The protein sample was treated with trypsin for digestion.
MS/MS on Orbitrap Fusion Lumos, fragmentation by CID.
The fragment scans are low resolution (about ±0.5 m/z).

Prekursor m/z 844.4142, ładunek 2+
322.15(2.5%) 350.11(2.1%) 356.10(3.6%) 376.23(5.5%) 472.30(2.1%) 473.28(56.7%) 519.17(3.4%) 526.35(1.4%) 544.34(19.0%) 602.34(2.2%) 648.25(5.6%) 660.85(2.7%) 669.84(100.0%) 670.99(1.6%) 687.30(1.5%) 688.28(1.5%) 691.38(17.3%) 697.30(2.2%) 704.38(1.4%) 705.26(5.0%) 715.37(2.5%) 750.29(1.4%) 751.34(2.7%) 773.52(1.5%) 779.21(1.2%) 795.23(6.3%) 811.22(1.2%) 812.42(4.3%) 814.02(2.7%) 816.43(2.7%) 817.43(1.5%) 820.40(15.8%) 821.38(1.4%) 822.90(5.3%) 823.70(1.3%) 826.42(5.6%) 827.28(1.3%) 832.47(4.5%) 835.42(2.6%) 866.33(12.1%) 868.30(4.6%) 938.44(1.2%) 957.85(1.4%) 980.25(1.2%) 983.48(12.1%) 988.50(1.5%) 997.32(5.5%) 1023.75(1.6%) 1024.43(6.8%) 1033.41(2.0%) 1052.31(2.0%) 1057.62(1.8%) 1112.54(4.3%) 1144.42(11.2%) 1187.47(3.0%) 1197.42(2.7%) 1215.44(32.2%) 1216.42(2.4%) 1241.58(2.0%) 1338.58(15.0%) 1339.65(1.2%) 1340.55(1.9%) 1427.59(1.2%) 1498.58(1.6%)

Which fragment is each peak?
y1 at 376.23, y2 at 473.28, y3 at 544.34, y4 at 691.38, y5 at 820.40, y6 at 983.48, y7 at 1112.54, y8 at 1241.58, y9 at 1338.58, y9(2+) at 669.84, y10(2+) at 751.34, b2 at 350.11, b5 at 705.26, b6 at 868.30, b7 at 997.32, b8 at 1144.42, b9 at 1215.44, y9-H2O(2+) at 660.85, b9-H2O at 1197.42, a2 at 322.15, a9 at 1187.47, precursor-H2O(2+) at 835.42, y5 M+1 at 821.38, b9 M+1 at 1216.42, y9 M+1 at 1339.65

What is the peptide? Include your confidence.
WYPEEYEFAPK(tmt)
Match confidence: 99%

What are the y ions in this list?
y1, y2, y3, y4, y5, y6, y7, y8, y9 and y10.

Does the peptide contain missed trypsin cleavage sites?
Missed sites: 0.

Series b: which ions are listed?
b2, b5, b6, b7, b8 and b9.